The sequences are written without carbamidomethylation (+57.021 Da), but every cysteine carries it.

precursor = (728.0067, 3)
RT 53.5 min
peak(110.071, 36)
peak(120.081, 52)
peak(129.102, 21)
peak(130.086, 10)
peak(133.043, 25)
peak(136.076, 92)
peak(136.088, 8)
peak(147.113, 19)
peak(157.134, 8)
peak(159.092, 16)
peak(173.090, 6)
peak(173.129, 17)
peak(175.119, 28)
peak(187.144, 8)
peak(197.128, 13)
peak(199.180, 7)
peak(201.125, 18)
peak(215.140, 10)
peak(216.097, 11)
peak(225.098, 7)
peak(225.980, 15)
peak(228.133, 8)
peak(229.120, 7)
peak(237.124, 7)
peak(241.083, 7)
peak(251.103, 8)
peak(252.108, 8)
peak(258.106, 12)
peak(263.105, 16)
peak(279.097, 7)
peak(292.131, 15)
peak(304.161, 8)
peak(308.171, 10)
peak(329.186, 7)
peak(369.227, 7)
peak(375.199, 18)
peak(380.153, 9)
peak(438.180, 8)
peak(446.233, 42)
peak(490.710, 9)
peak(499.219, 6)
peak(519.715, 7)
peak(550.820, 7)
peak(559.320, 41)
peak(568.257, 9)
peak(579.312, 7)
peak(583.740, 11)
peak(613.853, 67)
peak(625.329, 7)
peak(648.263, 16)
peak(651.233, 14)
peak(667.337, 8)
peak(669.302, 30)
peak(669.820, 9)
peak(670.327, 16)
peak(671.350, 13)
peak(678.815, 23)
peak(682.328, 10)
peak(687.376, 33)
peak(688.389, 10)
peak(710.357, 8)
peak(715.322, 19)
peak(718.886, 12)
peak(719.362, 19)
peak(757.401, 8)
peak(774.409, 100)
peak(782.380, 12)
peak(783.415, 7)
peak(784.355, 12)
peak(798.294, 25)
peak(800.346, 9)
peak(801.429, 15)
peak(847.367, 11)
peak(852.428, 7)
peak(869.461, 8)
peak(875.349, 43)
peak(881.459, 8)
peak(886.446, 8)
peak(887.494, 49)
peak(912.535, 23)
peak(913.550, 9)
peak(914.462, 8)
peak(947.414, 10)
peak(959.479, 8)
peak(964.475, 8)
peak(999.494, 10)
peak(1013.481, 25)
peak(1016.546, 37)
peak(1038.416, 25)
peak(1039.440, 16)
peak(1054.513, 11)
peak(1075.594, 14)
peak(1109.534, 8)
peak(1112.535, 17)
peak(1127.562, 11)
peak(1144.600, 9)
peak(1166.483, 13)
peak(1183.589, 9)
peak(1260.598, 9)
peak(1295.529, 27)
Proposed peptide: VAHMEFCYQELSQLAAER
Confidence: 99%
PTMs: only the fixed ones
Explained intensity: 50%
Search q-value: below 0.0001
Precursor neutral mass: 2180.998 Da
Explained peaks: y1 (175.119), y2 (304.161), y3 (375.199), y4 (446.233), y5 (559.320), y6 (687.376), y7 (774.409), y8 (887.494), y9 (1016.546), y10 (1144.600), b3 (308.171), b5 (568.257), b6 (715.322), b7 (875.349), b7++ (438.180), b8 (1038.416), b8++ (519.715), b9 (1166.483), b9++ (583.740), b10 (1295.529), b10++ (648.263), y10-NH3 (1127.562), internal LS-CO (173.129), internal LS (201.125), internal SQ (216.097), internal QE (258.106), internal YQ (292.131), immonium H (110.071), immonium F (120.081), immonium C(cam) (133.043), immonium Y (136.076)

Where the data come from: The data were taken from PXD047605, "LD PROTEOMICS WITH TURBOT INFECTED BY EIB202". The specimen is from Scophthalmus maximus. Recorded for this sample: material: liver lipid droplets; time: 48 hours post-injection; treatment: PBS injection (control). Digestion enzyme: trypsin. Fragmentation was carried out by HCD, with Q Exactive HF as the instrument.